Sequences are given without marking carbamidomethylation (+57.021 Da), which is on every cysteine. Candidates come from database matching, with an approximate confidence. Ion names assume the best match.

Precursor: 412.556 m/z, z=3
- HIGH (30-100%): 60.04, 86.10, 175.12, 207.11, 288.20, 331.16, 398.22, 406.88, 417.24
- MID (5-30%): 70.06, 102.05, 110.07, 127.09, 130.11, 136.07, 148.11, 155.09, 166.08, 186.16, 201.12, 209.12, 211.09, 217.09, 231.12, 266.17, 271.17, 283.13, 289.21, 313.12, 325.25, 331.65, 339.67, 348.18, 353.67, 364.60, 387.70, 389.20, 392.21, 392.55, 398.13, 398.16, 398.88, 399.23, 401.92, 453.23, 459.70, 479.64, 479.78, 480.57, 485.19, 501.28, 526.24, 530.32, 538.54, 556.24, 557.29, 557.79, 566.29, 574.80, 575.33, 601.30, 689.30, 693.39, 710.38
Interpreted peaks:
417.24: y3+
86.10: imm. L/I
288.20: y2+
406.88: parent-NH3+++
60.04: a1+
175.12: y1+
207.11: a2+
530.32: y4+
136.07: imm. Y
353.67: b5++
689.30: b5-NH3+
102.05: imm. E
574.80: y8++
501.28: y7++
566.29: y8-NH3++
110.07: imm. H
526.24: b4-NH3+
399.23: y3-H2O+
271.17: y2-NH3+
209.12: y3++
693.39: y5+
First choice: SFHK(carb)YLEIR (0.85) or none of these (0.15)
Elemental formula: C57H86N16O15
Theoretical neutral mass: 1234.6459 Da
Bonds covered: 7 of 8
Measured neutral mass: 1234.646 Da
Residues the ladder does not order: H3-K4

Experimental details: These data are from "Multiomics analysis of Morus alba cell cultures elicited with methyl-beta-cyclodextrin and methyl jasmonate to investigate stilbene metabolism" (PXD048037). The sample derives from Morus alba. Sample details: material: suspension culture cells; extract: total protein, phenol extraction, tryptic digest. The proteins underwent trypsin digestion. The peptide ions were fragmented by CID; the mass spectrometer was 6550 iFunnel Q-TOF LC/MS.